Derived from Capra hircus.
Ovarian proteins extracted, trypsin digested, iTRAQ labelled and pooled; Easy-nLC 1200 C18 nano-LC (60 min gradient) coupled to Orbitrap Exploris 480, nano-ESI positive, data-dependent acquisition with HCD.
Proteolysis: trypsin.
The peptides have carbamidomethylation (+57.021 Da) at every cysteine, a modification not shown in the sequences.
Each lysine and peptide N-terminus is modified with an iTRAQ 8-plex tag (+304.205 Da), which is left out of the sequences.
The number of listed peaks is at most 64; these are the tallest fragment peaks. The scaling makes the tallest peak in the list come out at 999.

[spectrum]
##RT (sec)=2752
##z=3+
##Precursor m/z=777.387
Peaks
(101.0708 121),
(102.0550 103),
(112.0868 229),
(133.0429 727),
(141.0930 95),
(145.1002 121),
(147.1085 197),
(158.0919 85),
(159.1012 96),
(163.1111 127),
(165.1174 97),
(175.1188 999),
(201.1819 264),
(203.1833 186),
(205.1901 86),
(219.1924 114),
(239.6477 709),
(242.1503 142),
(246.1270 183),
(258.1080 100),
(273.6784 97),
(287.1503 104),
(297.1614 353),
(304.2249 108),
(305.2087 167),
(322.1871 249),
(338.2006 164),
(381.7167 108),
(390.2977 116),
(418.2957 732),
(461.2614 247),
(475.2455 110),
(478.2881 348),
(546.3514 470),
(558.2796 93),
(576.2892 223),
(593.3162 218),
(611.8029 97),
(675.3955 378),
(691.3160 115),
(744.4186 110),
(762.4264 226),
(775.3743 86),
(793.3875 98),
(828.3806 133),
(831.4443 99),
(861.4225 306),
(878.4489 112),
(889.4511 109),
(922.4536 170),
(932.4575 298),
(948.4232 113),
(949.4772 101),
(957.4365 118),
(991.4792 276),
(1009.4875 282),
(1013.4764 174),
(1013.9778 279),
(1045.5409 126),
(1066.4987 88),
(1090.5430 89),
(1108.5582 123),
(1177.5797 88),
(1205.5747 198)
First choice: LQESCSVCLAGLDDFRR
Estimated probability: 99%
Modified residues: only the fixed ones; Molecular formula: C90[13C]7H160N29[15N]O32S2; Share of listed intensity explained: 71%; Order taken from the database: C8-L9, G11-D13, F15-R16
Matched peaks:
- y1, 175.1188
- y3, 478.2881
- y3²⁺, 239.6477
- y4, 593.3162
- y4²⁺, 297.1614
- y7, 878.4489
- y8, 949.4772
- y8²⁺, 475.2455
- y10²⁺, 611.8029
- y14²⁺, 828.3806
- b1, 418.2957
- b2, 546.3514
- b3, 675.3955
- b4, 762.4264
- b5, 922.4536
- b6, 1009.4875
- b7, 1108.5582
- y1-NH3, 158.0919
- y3-NH3, 461.2614
- y4-NH3, 576.2892
- y5-NH3, 691.3160
- y7-NH3, 861.4225
- y8-NH3, 932.4575
- y9-NH3, 1045.5409
- y10-NH3, 1205.5747
- y16-NH3²⁺, 948.4232
- b4-H2O, 744.4186
- b6-H2O, 991.4792
- b7-H2O, 1090.5430
- a1, 390.2977
- internal LAG, 242.1503
- internal QE, 258.1080
- imm(Q), 101.0708
- imm(E), 102.0550
- imm(R-NH3), 112.0868
- imm(C(cam)), 133.0429